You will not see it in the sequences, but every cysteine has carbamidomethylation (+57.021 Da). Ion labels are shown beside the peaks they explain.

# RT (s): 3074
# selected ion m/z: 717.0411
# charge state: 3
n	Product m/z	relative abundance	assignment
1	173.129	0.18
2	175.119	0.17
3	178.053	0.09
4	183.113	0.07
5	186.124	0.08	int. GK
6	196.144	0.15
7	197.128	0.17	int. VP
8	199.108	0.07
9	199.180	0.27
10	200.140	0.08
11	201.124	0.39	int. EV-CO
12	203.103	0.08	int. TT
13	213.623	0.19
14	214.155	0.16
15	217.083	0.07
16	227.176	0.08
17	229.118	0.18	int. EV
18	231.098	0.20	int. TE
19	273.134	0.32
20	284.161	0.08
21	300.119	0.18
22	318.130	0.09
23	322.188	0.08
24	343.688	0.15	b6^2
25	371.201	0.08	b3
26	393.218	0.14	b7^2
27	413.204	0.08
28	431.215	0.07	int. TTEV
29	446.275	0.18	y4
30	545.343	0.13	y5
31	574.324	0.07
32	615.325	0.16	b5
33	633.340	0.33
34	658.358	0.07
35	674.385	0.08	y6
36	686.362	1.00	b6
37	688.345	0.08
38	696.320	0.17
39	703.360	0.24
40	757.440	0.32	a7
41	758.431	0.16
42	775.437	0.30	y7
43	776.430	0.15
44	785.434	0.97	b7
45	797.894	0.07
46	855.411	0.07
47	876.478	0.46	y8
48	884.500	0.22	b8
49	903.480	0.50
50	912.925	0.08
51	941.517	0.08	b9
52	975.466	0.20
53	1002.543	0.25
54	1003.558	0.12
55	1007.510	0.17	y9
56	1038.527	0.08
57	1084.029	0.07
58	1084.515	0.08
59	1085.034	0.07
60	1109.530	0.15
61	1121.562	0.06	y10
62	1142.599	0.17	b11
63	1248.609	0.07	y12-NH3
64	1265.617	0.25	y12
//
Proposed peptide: DRVPFAVVGSNMTTEVNGKK, 99%
Monoisotopic mass: 2148.0997 Da
Mass error: +0.8 ppm
Matched intensity: 53%
Cleavages seen: 13 of 19
Measured neutral mass: 2148.101 Da
Order not fixed by the main ion series: D1-V3, P4-F5, N17-K20

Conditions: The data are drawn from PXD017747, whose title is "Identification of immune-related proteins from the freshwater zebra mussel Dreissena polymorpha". The biological material was derived from Dreissena polymorpha. Protease: trypsin. Spectra from Q Exactive HF.